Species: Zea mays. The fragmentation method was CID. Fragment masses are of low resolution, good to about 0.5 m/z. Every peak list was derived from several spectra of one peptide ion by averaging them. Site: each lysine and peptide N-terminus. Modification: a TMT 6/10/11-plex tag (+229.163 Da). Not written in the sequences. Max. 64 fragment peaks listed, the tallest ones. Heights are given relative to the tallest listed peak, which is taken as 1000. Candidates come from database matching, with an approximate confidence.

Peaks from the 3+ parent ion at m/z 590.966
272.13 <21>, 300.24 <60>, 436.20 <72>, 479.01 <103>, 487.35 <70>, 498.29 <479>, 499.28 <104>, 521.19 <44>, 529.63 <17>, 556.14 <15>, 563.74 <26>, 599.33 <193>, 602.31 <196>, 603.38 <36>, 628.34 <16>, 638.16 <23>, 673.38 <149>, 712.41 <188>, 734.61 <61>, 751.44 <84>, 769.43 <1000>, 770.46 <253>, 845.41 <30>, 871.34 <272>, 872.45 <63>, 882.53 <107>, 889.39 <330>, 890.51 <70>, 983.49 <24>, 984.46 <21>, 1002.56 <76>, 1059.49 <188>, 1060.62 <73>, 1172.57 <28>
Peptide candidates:
#1 AGEDADTLGLTGHER (almost certain)
Modified residues: only the fixed ones
Molecular formula: C70[13C]4H120N21[15N]O28
Theoretical neutral mass: 1769.8747 Da
Share of listed intensity explained: 93%
Bond coverage: 10 of 14
Residues whose order the peaks leave open: A1-E3, G12-H13, E14-R15
Matched peaks: 498.29 is y4 | 599.33 is y5 | 300.24 is y5²⁺ | 712.41 is y6 | 769.43 is y7 | 882.53 is y8 | 983.49 is y9 | 487.35 is b3 | 602.31 is b4 | 673.38 is b5 | 889.39 is b7 | 1002.56 is b8 | 1059.49 is b9 | 1172.57 is b10 | 734.61 is b13²⁺ | 751.44 is y7-H2O | 871.34 is b7-H2O | 436.20 is b7-H2O²⁺ | 499.28 is y4+i | 603.38 is b4+i | 770.46 is y7+i | 872.45 is b7-H2O+i | 890.51 is b7+i | 1060.62 is b9+i